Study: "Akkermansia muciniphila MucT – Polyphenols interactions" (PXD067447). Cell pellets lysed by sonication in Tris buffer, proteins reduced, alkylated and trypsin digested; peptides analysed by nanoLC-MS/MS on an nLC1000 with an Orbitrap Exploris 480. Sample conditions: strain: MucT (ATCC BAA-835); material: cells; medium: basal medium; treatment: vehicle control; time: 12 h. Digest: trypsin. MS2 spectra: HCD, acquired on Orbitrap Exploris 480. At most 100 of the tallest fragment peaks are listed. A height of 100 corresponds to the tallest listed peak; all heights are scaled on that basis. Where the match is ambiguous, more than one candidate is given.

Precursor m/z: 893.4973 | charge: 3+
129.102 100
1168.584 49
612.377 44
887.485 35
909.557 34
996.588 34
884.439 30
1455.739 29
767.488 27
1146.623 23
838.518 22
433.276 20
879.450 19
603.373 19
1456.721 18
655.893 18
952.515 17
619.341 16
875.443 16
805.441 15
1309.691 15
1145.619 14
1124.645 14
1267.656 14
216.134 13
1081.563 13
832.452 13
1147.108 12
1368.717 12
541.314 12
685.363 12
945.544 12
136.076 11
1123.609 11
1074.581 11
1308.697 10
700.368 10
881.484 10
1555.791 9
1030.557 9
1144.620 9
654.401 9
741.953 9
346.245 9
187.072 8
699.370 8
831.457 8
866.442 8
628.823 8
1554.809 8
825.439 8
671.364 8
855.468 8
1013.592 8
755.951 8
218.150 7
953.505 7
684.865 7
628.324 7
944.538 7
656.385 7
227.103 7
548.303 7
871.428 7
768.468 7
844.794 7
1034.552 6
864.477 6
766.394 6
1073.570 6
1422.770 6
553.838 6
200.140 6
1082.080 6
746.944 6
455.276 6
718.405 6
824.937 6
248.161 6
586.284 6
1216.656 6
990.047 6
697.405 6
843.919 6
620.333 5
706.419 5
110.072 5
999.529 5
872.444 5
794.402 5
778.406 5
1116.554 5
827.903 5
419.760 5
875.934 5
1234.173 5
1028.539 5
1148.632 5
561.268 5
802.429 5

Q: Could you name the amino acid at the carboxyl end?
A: It is lysine (K).

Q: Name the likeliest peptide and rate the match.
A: RVLGDLIAASKVSTVSEFSVADGKTK (near certain, 99%)

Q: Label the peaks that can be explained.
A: {"y2+": 248.161, "y4+": 433.276, "y5+": 548.303, "y6+": 619.341, "y7+": 718.405, "y8+": 805.441, "y9+": 952.515, "y10+": 1081.563, "y11+": 1168.584, "y12+": 1267.656, "y13+": 1368.717, "y13++": 684.865, "y14+": 1455.739, "y15+": 1554.809, "b5+": 541.314, "b6+": 654.401, "b7+": 767.488, "b8+": 838.518, "b8++": 419.760, "b9+": 909.557, "b9++": 455.276, "b10+": 996.588, "b12++": 612.377, "b13++": 655.893, "b14++": 706.419, "b15++": 755.951, "b20++": 1030.557, "b22++": 1123.609, "y1-H2O+": 129.102, "y23-H2O++": 1146.623, "y23-NH3++": 1147.108, "b11-H2O++": 553.838, "b12-H2O++": 603.373, "b14-H2O++": 697.405, "b15-H2O++": 746.944, "b17-NH3++": 855.468, "precursor-H2O+++": 887.485, "internal SK": 216.134, "y13++ M+1": 685.363}
Another precursor seems to contribute: DAAKEALKSNPELYAEIEEQVKAK (3+), giving b2+ 187.072, y2+ 218.150, y3+ 346.245, b6+ 586.284, b7+ 699.370, y7+ 831.457, y8+ 944.538, b10+ 1028.539, y10+ 1144.620